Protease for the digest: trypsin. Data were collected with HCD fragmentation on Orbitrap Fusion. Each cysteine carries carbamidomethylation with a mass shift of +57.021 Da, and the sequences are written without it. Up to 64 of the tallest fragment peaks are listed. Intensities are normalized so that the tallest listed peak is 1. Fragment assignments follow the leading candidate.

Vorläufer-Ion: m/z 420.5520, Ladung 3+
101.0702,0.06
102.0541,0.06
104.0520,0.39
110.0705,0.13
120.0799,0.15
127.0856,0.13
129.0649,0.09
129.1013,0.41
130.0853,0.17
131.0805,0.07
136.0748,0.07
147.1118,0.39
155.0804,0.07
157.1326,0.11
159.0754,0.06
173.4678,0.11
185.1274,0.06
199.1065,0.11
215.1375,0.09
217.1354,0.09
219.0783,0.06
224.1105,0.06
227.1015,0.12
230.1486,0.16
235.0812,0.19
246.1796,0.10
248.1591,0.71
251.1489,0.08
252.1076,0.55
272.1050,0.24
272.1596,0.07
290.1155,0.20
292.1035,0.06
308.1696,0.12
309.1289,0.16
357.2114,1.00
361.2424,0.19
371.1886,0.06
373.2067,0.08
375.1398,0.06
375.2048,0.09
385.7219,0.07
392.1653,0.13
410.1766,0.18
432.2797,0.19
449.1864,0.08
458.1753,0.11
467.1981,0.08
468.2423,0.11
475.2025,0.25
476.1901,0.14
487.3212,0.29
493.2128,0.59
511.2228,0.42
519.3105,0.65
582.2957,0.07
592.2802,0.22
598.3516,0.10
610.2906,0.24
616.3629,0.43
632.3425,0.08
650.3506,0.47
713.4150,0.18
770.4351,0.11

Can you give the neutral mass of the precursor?
It is 1258.634 Da, since (m/z − 1.00728) × 3 gives that value.

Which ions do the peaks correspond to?
104.0520	M immonium
110.0705	H immonium
129.1013	y1-H2O+
130.0853	y1-NH3+
131.0805	internal GT-CO
147.1118	y1+
157.1326	internal AI-CO
159.0754	internal GT
185.1274	internal AI
215.1375	internal IT
219.0783	internal MS
224.1105	a2+
230.1486	y2-H2O+
235.0812	b2-NH3+
248.1591	y2+
252.1076	b2+
272.1050	internal MSA-H2O
272.1596	internal SAI
290.1155	internal MSA
292.1035	b3-NH3+
309.1289	b3+
361.2424	y3+
373.2067	internal SAIT
392.1653	b4-H2O+
410.1766	b4+
432.2797	y4+
493.2128	b5-H2O+
511.2228	b5+
519.3105	y5+
582.2957	a6+
592.2802	b6-H2O+
610.2906	b6+
632.3425	y6-H2O+
650.3506	y6+

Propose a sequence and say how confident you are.
1. NHGTTVMSAITK - 0.99

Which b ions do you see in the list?
b2, b3, b4, b5 and b6.

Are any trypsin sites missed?
No.

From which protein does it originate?
Hemoglobin subunit alpha-like protein (ROHU_017593, A0A498NG19), residues 59 to 70.

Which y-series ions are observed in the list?
y1, y2, y3, y4, y5 and y6.